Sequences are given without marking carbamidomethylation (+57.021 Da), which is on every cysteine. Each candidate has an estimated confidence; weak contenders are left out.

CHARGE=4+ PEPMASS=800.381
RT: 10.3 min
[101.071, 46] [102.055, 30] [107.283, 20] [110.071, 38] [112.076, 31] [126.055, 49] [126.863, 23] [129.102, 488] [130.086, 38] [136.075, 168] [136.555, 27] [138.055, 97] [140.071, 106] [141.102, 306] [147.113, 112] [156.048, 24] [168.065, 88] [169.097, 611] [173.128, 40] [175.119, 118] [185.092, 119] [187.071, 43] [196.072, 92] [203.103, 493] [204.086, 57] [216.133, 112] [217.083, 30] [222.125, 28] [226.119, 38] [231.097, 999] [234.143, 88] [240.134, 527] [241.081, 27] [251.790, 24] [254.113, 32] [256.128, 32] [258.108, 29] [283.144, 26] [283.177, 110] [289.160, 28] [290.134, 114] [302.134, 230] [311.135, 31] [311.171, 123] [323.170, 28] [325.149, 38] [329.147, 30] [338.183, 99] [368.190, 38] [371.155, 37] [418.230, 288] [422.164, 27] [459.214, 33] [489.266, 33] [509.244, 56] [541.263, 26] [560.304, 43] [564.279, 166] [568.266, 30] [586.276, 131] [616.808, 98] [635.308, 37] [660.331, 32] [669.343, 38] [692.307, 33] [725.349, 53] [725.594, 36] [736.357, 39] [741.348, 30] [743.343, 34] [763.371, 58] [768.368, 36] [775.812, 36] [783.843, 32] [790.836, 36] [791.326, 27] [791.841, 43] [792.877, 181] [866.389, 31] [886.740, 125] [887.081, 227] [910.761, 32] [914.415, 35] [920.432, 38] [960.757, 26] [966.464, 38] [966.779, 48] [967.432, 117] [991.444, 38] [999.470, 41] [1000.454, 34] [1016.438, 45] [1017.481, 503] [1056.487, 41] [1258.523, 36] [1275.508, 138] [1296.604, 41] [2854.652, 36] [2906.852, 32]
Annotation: 147.113 y1+ +K, 234.143 y2+ +S, 418.230 y4+ +PS, 489.266 y5+ +A, 560.304 y6+ +A, 920.432 y10+, 1017.481 y11+ +P, 509.244 y11++, 616.808 y13++ +SK, 886.740 y28+++, 966.464 y31+++ +PAA, 231.097 b2+ +TE, 302.134 b3+ +A, 541.263 b6+ +PAA, 129.102 y1-H2O+, 130.086 y1-NH3+, 216.133 y2-H2O+, 999.470 y11-H2O+, 1000.454 y11-NH3+, 564.279 y12-H2O++, 792.877 y17-H2O++, 914.415 y20-H2O++, 203.103 a2+, 141.102 int(AP-CO), 169.097 int(AP), 185.092 int(PS), 217.083 int(SE), 226.119 int(GAP), 240.134 int(APA), 256.128 int(PAS), 258.108 int(QE), 283.177 int(KPG), 311.135 int(AQE-H2O), 311.171 int(APAA), 329.147 int(AQE), 368.190 int(PAAQ), 371.155 int(PASD), 101.071 immonium Q, 102.055 immonium E, 887.081 y28+++ isotope
Peptide: TEAPAAPAAQETKSDGAPASDSKPGSSEAAPSSK (good, 90%)
Modifications: none
Monoisotopic mass: 3197.4960 Da
Protein match: Brain acid soluble protein 1 (BASP1, P80723)
Organism: Homo sapiens
Measured neutral mass: 3197.495 Da

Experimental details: Material from Homo sapiens was analysed. Experimental condition: run type: fraction series; material: post-mortem brain tissue; clinical group: dementia; fraction: ERLIC fraction 12. Enzyme used for proteolysis: trypsin. Fragmentation used: HCD.